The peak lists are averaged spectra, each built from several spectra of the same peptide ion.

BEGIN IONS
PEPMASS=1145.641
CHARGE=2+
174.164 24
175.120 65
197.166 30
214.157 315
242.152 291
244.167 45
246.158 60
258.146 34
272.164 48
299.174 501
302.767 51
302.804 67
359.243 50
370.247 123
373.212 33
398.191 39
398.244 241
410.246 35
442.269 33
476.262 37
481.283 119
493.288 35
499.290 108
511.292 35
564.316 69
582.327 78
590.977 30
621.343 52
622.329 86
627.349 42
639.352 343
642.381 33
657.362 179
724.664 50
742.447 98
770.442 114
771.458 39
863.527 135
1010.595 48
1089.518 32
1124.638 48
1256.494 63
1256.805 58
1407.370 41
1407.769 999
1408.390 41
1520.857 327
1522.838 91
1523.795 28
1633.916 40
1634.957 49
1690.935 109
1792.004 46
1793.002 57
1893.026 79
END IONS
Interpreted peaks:
- y1, 175.120
- a2, 214.157
- b2, 242.152
- y2, 246.158
- internal GVT, 258.146
- internal TGI, 272.164
- b3, 299.174
- y3, 359.243
- a4, 370.247
- internal TTGI, 373.212
- internal PWN, 398.191
- b4, 398.244
- b5-H2O, 481.283
- b5, 499.290
- b6-H2O, 582.327
- b7-H2O, 639.352
- b7, 657.362
- a8, 742.447
- b8, 770.442
- b8 M+1, 771.458
- y7, 863.527
- y8, 1010.595
- y9, 1124.638
- y11, 1407.769
- y12, 1520.857
- y13, 1633.916
- y14, 1690.935
- y15, 1792.004
- y15 M+1, 1793.002
Call: (cam)-ALGVTTGILPWNFPFFLIAR - 0.99
Elemental formula: C113H168N26O25
Theoretical neutral mass: 2289.2674 Da
Share of listed intensity explained: 79%
From protein: Lactaldehyde dehydrogenase (aldA, P25553)
Position in protein: 142-161
Organism: Escherichia coli

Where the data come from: Species of origin: Escherichia coli. Which fragmentation method? HCD.